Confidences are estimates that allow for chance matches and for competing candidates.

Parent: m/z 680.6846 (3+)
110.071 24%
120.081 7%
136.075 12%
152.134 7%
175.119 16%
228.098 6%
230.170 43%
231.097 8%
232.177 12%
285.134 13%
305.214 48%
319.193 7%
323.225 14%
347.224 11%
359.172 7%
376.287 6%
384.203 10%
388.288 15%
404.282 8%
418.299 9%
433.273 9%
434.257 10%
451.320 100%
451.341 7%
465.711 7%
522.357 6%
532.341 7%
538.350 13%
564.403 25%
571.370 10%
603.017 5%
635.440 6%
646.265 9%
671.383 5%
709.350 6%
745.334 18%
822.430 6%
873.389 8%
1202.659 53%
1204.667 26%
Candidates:
- FHVM[+15.9949]DVQGSTEASAIK[+304.2071] - confident, 99%
Modified residues: oxidation on M4 and a TMTpro tag on K16 | Molecular formula: C82[13C]7H143N21[15N]2O29S | Theoretical neutral mass: 2039.0318 Da | Precursor mass error: +0.1 ppm | Explained intensity: 44% | Protein match: Protein disulfide-isomerase A4 (Pdia4, P08003) | Residues: 364-379 | Species: Mus musculus | Measured neutral mass: 2039.032 Da | Residues the ladder does not order: F1-H2, M4-D5, S9-S13
Peak identities:
ion	m/z
y1	451.320
y2	564.403
y3	635.440
b2	285.134
b3	384.203
b5	646.265
b6	745.334
b7	873.389
b8 2+	465.711
imm H	110.071
imm F	120.081
cleaved tag	305.214

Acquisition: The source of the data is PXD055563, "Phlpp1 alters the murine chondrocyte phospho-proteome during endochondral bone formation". Sample: Mus musculus. Recorded for this sample: material: chondrocytes; extract: total protein (unenriched); fraction: 07. Enzymatic digestion was performed using trypsin. The mass spectrometer was Orbitrap Fusion Lumos.